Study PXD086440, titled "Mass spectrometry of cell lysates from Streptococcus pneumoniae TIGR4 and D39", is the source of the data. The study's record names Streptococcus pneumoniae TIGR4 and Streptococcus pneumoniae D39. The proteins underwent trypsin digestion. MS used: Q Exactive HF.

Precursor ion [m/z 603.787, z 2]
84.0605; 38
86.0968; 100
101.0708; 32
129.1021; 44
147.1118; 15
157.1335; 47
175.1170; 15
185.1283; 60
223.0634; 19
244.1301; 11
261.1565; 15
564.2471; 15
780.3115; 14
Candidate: IALESEGDMNK [99%]
Chemical formula: C49H83N13O20S | Cleavages seen: 5 of 10 | From protein: Anaerobic ribonucleoside-triphosphate reductase (nrdD, A0A0H2ZR20) | Protein positions: 431-441 | Taxon: Streptococcus pneumoniae
Fragment ions: {"86.0968": "immonium L/I", "129.1021": "y1-H2O", "147.1118": "y1", "157.1335": "a2", "185.1283": "b2", "244.1301": "y2-NH3", "261.1565": "y2", "564.2471": "y5", "780.3115": "y7"}